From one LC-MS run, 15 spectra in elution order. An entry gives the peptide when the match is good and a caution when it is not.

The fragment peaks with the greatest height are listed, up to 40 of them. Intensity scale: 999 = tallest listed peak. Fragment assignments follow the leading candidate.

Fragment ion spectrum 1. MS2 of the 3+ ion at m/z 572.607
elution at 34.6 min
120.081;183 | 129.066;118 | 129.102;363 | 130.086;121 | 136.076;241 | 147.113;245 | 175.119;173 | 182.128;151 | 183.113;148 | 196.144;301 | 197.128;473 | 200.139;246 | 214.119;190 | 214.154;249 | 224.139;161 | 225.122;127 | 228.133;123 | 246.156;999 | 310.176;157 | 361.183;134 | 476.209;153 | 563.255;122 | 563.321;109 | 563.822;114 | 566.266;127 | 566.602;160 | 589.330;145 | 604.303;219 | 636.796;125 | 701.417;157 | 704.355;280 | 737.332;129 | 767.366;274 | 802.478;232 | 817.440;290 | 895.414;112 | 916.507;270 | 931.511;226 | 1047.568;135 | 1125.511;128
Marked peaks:
120.081: F immonium
136.076: Y immonium
175.119: y1
200.139: internal LN-CO
214.154: a2
224.139: b2-H2O
225.122: b2-NH3
228.133: internal LN
246.156: y2
361.183: y3
476.209: y4
563.255: y9^2+
566.266: p-H2O^3+
566.602: p-NH3^3+
604.303: y5
636.796: y10^2+
737.332: y12^2+
767.366: y6
895.414: y7
1125.511: y9
Leading candidate: QLNSFTEQYKDDAR picked at isotope +1
Chance of being right: 99%
Modifications: none; Bond coverage: 10 of 13; Neutral mass: 1714.799 Da (M+1 peak)

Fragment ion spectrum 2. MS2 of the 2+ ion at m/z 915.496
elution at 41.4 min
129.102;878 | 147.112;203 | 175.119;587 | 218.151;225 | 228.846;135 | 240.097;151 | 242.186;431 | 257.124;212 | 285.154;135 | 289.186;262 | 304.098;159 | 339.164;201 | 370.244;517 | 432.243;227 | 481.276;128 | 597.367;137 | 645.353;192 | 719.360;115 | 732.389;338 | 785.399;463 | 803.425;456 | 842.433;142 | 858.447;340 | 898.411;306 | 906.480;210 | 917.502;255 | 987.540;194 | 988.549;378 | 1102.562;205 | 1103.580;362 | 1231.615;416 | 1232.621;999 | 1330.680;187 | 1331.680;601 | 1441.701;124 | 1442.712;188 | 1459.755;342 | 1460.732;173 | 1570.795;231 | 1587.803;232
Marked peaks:
129.102: y1-H2O
147.112: y1
218.151: y2
242.186: b2
289.186: y3
370.244: b3
481.276: b4-NH3
597.367: b5
645.353: y7
732.389: y8
785.399: y16-NH3^2+
803.425: y9
987.540: y11
988.549: y11 13C
1102.562: y12
1231.615: y13
1232.621: y13 13C
1330.680: y14
1331.680: y14 13C
1441.701: y15-NH3
1442.712: y15-NH3 13C
Leading candidate: LKQQVEDALASGGIEAAK picked at isotope +2
Chance of being right: 98%
Modifications: none; Bond coverage: 12 of 17; Neutral mass: 1828.977 Da (M+2 peak)

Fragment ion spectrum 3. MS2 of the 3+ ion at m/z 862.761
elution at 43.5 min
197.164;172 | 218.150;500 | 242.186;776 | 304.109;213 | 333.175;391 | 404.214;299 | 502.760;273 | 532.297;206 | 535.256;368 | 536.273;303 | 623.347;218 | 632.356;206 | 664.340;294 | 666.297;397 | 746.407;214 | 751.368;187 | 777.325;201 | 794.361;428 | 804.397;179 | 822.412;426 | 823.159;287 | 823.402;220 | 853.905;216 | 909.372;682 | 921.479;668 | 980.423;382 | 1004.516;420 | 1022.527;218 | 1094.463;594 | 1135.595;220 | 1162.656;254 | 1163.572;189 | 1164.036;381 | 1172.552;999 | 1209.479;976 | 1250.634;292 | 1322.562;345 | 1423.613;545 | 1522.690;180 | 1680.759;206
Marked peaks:
218.150: y2
242.186: b2
333.175: y3
404.214: y4
532.297: b10^2+
535.256: y5
623.347: b12-H2O^2+
632.356: b12^2+
664.340: internal PISTHQ
666.297: y6
746.407: b14^2+
777.325: y7-NH3
794.361: y7
909.372: y8
980.423: y9
1094.463: y10
1162.656: b11
1164.036: y22-NH3^2+
1172.552: y22^2+
1209.479: y11
1322.562: y12
1423.613: y13
1522.690: y14
1680.759: y16
Leading candidate: LKPISTHQSAVTLDNADQMMADAK picked at isotope +1
Chance of being right: 99%
Modifications: none; Bond coverage: 15 of 23; Neutral mass: 2585.261 Da (M+1 peak)

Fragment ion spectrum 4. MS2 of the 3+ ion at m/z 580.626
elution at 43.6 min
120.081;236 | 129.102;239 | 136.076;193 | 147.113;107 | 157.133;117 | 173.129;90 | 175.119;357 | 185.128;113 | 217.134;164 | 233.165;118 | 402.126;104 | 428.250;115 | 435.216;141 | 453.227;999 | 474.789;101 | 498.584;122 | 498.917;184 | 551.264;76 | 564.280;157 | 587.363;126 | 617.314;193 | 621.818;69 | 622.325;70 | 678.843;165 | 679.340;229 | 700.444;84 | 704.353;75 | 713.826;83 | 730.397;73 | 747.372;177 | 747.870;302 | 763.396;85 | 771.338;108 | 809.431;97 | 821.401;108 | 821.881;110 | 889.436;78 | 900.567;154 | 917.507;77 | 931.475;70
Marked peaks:
136.076: Y immonium
157.133: a2
175.119: y1
185.128: b2
704.353: y6
889.436: y8
Leading candidate: ALGYATSSVGQEALESR picked at isotope +1
Chance of being right: 65%
Next best: something else 35%
Neutral mass: 1738.856 Da (M+1 peak)

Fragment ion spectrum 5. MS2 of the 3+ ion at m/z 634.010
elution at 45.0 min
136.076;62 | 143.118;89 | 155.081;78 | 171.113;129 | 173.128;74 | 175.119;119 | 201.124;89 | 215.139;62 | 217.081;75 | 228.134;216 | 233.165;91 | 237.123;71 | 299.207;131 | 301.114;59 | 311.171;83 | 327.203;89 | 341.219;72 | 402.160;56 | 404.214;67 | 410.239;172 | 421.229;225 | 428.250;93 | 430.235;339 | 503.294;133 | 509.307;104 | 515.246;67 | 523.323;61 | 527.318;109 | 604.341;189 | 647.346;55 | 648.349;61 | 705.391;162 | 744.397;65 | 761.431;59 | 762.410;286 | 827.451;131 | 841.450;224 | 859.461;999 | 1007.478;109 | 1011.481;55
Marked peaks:
143.118: a2
155.081: internal PG
171.113: b2
173.128: internal VT-CO
175.119: y1
201.124: internal VT
215.139: internal LT
217.081: internal TN(deam)
228.134: b3
299.207: a4
301.114: internal N(deam)GQ
327.203: b4
402.160: internal TN(deam)GQ
410.239: b5-H2O
421.229: y8-H2O^2+
428.250: b5
430.235: y8^2+
503.294: y4
509.307: b6-H2O
527.318: b6
604.341: y5
705.391: y6
744.397: y7-H2O
762.410: y7
841.450: y8-H2O
859.461: y8
Leading candidate: VAGVTVLTN(deam)GQPGTTSQIR
Chance of being right: 90%
Modifications: deamidation on N9; Bond coverage: 11 of 18; Neutral mass: 1899.008 Da

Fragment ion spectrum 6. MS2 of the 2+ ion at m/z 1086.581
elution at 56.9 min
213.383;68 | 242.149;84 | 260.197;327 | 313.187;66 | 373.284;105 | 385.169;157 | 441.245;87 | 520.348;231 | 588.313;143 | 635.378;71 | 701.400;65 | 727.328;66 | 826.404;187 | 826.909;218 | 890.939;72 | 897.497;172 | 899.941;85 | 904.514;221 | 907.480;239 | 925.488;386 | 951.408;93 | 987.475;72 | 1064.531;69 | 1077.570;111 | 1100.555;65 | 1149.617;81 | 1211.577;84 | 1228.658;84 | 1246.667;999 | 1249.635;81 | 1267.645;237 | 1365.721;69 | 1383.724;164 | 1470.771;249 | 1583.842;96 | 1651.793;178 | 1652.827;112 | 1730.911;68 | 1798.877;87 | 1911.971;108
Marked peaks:
242.149: b3
260.197: y2
313.187: b4
373.284: y3
385.169: internal PTAD
441.245: b5
520.348: y4
588.313: b6
635.378: y5
701.400: b7
826.404: b17^2+
826.909: b17^2+ 13C
890.939: b18-H2O^2+
897.497: a9
899.941: b18^2+
904.514: y8
907.480: b9-H2O
925.488: b9
1077.570: p-NH3^2+
1149.617: y11
1228.658: y12-H2O
1246.667: y12
1249.635: b13-H2O
1267.645: b13
1365.721: y13-H2O
1383.724: y13
1470.771: y14
1583.842: y15
1651.793: b17
1730.911: y16
1798.877: b18
1911.971: b19
Leading candidate: LAGAQFLSHPSGTPTADFIIK picked at isotope +1
Chance of being right: 99%
Modifications: none; Bond coverage: 13 of 20; Neutral mass: 2171.147 Da (M+1 peak)

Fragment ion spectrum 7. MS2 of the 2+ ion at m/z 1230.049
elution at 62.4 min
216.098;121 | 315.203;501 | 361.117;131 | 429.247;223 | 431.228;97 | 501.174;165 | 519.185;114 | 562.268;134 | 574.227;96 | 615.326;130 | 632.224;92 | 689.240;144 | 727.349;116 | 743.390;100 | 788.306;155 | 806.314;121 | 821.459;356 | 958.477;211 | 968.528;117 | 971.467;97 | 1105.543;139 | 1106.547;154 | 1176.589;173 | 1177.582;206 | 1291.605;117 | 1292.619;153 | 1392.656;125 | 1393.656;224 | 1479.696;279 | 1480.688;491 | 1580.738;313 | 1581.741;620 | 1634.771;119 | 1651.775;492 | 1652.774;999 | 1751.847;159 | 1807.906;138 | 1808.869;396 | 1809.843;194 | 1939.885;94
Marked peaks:
216.098: b3
315.203: y3
361.117: internal GMGD
429.247: y4
501.174: b6-H2O
519.185: b6
615.326: y5
689.240: b8-H2O
743.390: y6
788.306: b9-H2O
806.314: b9
958.477: y8
1105.543: y9
1106.547: y9 13C
1176.589: y10
1291.605: y11
1292.619: y11 13C
1392.656: y12
1393.656: y12 13C
1479.696: y13
1480.688: y13 13C
1580.738: y14
1581.741: y14 13C
1651.775: y15
1652.774: y15 13C
Leading candidate: SAGMGDMGVATSTDAFSQQWNPAK picked at isotope +2
Chance of being right: 99%
Modifications: none; Bond coverage: 14 of 23; Neutral mass: 2458.083 Da (M+2 peak)

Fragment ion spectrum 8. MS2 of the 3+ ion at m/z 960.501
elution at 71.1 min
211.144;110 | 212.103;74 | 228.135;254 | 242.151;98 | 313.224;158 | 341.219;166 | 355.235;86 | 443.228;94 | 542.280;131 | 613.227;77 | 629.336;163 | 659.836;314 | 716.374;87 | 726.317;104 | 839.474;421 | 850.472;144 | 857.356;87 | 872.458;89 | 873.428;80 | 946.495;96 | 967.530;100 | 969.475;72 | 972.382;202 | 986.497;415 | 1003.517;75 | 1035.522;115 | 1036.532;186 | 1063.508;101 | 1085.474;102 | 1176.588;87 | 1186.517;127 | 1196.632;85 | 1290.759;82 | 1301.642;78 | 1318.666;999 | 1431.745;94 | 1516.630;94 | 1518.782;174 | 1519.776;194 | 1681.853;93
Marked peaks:
211.144: internal PL
212.103: internal NP
228.135: b3
242.151: internal GAL
313.224: a4
341.219: b4
355.235: internal GALI
659.836: y12^2+
850.472: y7
872.458: b9
946.495: y17^2+
969.475: b10-NH3
986.497: b10
1003.517: y18^2+
1036.532: y9
1196.632: b12
1318.666: y12
1431.745: y13
1518.782: y14
1519.776: y14 13C
1681.853: y15
Leading candidate: VGALIM(ox)DGVNPLYSLPNAADFKEGLEK picked at isotope +2
Chance of being right: 90%
Modifications: oxidation on M6; Bond coverage: 10 of 26; Neutral mass: 2878.481 Da (M+2 peak)

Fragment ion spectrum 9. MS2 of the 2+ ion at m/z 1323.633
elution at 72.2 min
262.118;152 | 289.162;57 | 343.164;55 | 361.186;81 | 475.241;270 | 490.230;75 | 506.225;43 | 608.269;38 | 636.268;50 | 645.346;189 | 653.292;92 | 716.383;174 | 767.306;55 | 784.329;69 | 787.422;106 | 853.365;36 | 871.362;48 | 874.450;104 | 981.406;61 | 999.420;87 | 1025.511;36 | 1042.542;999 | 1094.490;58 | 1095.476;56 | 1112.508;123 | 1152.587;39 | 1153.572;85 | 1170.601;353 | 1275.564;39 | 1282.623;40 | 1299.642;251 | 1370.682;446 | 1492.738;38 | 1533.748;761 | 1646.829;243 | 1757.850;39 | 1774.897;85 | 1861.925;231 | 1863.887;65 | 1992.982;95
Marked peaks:
262.118: b2
289.162: y2
343.164: internal NVE
361.186: b3
475.241: y3
490.230: b4
506.225: internal NVEY
636.268: b5-NH3
645.346: y5
653.292: b5
716.383: y6
767.306: b6-NH3
784.329: b6
787.422: y7
871.362: b7
874.450: y8
981.406: b8-H2O
999.420: b8
1025.511: y10-NH3
1042.542: y10
1094.490: b9-H2O
1095.476: b9-NH3
1112.508: b9
1152.587: y11-H2O
1153.572: y11-NH3
1170.601: y11
1275.564: b10
1282.623: y12-NH3
1299.642: y12
1370.682: y13
1533.748: y14
1646.829: y15
1757.850: y16-NH3
1774.897: y16
1861.925: y17
Leading candidate: FNVEYMSQIYAEQPASAAGIWNR picked at isotope +1
Chance of being right: 99%
Modifications: none; Bond coverage: 18 of 22; Neutral mass: 2645.251 Da (M+1 peak)

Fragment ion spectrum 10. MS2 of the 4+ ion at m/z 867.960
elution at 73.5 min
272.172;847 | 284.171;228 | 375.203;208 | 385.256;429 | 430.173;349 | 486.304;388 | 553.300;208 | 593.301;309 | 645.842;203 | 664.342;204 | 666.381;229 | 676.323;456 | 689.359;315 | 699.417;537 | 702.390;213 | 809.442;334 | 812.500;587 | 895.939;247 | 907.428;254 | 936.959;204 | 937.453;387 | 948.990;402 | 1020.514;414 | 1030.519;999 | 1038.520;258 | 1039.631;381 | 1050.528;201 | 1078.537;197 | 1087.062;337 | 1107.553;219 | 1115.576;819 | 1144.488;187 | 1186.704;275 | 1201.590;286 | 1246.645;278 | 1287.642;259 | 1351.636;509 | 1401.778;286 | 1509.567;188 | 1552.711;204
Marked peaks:
284.171: y2
676.323: y11^2+
689.359: b13^2+
1050.528: b10-NH3
1107.553: y9
1287.642: y11-CH4SO
1351.636: y11
1552.711: y13
Leading candidate: TVSSNLLQHSPNVIIIVVSNPM(ox)DTMTYLVHK picked at isotope +2
Chance of being right: 45%
Next best: TVSSNLLQHSPNVIIIVVSNPMDTM(ox)TYLVHK picked at isotope +2 15%; something else 40%
Same sequence; the site is what is uncertain.
Neutral mass: 3467.811 Da (M+2 peak)

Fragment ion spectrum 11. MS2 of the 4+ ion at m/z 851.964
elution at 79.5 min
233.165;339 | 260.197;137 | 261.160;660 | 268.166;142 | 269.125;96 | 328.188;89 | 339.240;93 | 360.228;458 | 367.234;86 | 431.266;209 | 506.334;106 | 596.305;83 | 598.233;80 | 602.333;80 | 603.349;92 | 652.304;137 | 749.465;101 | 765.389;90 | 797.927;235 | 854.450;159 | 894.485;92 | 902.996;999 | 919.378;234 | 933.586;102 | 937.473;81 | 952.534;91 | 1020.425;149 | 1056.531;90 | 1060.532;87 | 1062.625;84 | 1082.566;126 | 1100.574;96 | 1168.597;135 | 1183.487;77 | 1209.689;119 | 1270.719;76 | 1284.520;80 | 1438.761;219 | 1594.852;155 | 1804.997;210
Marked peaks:
233.165: a2
260.197: y2
261.160: b2
268.166: internal VAP
269.125: internal PGN
360.228: b3
367.234: internal VPIG
431.266: b4
506.334: y4
596.305: internal PIGVND
602.333: y16^3+
603.349: y5-H2O
797.927: y14^2+
894.485: y16-NH3^2+
902.996: y16^2+
933.586: y8
952.534: y17^2+
1062.625: y9
1082.566: b12-H2O
1100.574: b12
1209.689: y10
1438.761: y12
1594.852: y14
1804.997: y16
Leading candidate: LFVAPGNAGTATIATNVPIGVNDFEAIKDFVIK picked at isotope +2
Chance of being right: 80%
Next best: LFVAPGNAGTATIATN(deam)VPIGVNDFEAIKDFVIK picked at isotope +1 5%
A deamidated peptide is hard to tell from a heavier isotope of the unmodified one.
Neutral mass: 3403.827 Da (M+2 peak)

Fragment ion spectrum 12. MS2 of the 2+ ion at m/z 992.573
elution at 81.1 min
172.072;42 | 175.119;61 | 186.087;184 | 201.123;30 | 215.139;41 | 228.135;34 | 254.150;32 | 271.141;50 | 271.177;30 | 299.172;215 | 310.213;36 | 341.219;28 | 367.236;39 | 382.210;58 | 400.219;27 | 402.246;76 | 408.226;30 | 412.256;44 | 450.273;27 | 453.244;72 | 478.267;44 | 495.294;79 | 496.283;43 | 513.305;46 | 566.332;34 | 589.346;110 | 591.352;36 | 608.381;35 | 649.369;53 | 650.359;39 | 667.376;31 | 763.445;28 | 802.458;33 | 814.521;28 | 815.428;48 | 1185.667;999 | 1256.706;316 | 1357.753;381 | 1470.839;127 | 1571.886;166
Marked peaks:
175.119: y1
186.087: b2
201.123: internal TV
215.139: internal LT
228.135: internal NL
271.177: a3
299.172: b3
341.219: internal NLL
402.246: y4
412.256: b4
495.294: b5-H2O
513.305: b5
608.381: b6-H2O
1185.667: y11
1256.706: y12
1357.753: y13
1470.839: y14
1571.886: y15
Leading candidate: ANLLTLTAPEMTVLIGGLR picked at isotope +1
Chance of being right: 99%
Modifications: none; Bond coverage: 9 of 18; Neutral mass: 1983.131 Da (M+1 peak)

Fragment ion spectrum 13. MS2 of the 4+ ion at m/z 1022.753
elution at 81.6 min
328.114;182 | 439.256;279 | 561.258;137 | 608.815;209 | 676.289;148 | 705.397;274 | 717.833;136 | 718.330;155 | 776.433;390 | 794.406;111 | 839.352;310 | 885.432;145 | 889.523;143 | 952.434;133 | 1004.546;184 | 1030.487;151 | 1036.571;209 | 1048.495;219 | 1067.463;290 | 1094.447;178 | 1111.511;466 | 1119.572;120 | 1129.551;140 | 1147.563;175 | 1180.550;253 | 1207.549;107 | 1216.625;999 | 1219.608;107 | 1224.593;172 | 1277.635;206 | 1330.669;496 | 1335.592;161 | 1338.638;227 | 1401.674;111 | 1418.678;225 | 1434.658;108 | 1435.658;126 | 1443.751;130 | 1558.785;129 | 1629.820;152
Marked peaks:
328.114: internal PDD
439.256: internal PLID
608.815: y11^2+
705.397: y6
776.433: y7
885.432: b9
889.523: y8
1004.546: y9
1030.487: b10-H2O
1048.495: b10
1119.572: y10
1129.551: b11-H2O
1147.563: b11
1216.625: y11
1277.635: y24^2+
1330.669: y12
1418.678: b14
1443.751: y13
1558.785: y14
1629.820: y15
Leading candidate: SISASNDPLYVVDGIPLIDGPNSMADINPDDIASMQVLK picked at isotope +3
Chance of being right: 55%
Next best: SISASNDPLYVVDGIPLIDGPN(deam)SMADINPDDIASMQVLK picked at isotope +2 35%
A deamidated peptide is hard to tell from a heavier isotope of the unmodified one.
Neutral mass: 4086.983 Da (M+3 peak)

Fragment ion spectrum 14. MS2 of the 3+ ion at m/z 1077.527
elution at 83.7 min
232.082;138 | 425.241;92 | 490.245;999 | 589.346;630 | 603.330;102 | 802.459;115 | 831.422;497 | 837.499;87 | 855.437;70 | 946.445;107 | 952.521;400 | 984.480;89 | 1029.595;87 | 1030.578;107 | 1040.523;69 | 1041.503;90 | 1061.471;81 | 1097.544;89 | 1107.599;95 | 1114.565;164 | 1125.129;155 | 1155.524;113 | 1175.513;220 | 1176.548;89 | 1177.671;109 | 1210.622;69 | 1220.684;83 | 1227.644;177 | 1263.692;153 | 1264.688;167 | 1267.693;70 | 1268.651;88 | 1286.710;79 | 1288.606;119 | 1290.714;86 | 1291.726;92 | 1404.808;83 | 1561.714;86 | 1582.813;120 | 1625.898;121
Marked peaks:
490.245: y4
603.330: y5
831.422: y7
946.445: y8
1061.471: y9
1097.544: b9-NH3
1114.565: b9
1175.513: y10
1210.622: b10-NH3
1227.644: b10
1288.606: y11
1561.714: y14
Leading candidate: LMVNLLDEWIP(ox)VVEGSEINDDPMLPMSR picked at isotope +2
Chance of being right: 75%
Next best: LM(ox)VNLLDEWIPVVEGSEINDDPMLPMSR picked at isotope +2 15%
Same sequence; the site is what is uncertain.
Neutral mass: 3229.559 Da (M+2 peak)

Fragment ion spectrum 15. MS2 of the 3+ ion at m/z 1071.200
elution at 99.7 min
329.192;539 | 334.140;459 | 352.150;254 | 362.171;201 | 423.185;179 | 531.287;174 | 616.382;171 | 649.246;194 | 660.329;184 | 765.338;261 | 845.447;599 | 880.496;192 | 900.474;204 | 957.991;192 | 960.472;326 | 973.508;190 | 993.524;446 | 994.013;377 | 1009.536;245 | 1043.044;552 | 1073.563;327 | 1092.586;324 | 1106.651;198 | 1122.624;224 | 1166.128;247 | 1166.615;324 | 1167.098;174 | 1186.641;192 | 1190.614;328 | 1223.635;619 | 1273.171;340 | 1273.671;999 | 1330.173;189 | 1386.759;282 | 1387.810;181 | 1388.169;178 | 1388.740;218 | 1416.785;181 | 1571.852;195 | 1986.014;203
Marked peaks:
329.192: y3
334.140: b3-H2O
352.150: b3
362.171: internal VDF
423.185: b4
531.287: y5
649.246: b6-NH3
660.329: y6
765.338: b7
845.447: y8
900.474: y17^2+
957.991: y18^2+
960.472: y9
993.524: y19^2+
1043.044: y20^2+
1073.563: y10
1092.586: y21^2+
1166.128: y22^2+
1186.641: y11
1223.635: y23^2+
1273.171: y24^2+
1273.671: y12
1330.173: y25^2+
1386.759: y13
1571.852: y15
1986.014: y19
Leading candidate: STYAENVDFVVADLDNAISLLDGKETTPGR picked at isotope +1
Chance of being right: 99%
Modifications: none; Bond coverage: 21 of 29; Neutral mass: 3210.578 Da (M+1 peak)

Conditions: The material is from Maribacter sp. MAR_2009_72. Recorded for this sample: strain: MAR_2009_72 (DSM 29384); material: cells; medium: HaHa_100V with 0.3 g/L casamino acids; treatment: galactose; dose: 2 g/L; time: harvest at OD600 0.25. The digest was prepared with trypsin. Tandem mass spectra were obtained on Q Exactive HF by means of HCD fragmentation.